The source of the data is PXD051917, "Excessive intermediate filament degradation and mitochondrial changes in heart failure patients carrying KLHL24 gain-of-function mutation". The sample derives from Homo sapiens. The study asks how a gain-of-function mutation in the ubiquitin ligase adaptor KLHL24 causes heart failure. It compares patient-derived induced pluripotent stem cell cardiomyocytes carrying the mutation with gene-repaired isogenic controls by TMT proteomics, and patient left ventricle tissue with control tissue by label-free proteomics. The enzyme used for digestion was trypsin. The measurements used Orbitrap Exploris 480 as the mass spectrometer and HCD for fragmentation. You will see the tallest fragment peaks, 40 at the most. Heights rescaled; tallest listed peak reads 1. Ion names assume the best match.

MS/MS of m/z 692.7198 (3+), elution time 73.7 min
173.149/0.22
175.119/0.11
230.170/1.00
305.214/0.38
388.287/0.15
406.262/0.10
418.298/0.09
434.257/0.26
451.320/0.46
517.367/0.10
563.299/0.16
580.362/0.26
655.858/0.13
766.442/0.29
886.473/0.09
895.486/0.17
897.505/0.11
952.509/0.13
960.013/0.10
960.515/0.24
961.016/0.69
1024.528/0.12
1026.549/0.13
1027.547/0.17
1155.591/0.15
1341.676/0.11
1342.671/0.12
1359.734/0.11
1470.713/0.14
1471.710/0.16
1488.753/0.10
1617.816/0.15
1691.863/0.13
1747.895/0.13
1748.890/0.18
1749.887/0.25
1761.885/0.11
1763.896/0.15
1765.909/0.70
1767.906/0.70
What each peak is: y1+ +K[+304.2071] at 451.320 | y2+ +E at 580.362 | y3+ +W at 766.442 | y4+ +E at 895.486 | y5+ +E at 1024.528 | b1+ +[+304.2071]-E at 434.257 | b2+ +E at 563.299 | b6++ at 655.858 | a1+ at 406.262 | intact tag at 305.214
Proposed peptide: [+304.2071]-EEGK[+304.2071]EEWEK[+304.2071], probability 0.99
Precursor mass error: +0.9 ppm | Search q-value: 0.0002 | Source protein: Titin (TTN, Q8WZ42) | Taxon: Homo sapiens | Precursor neutral mass: 2075.138 Da | Stretches of unproven order: G3-K4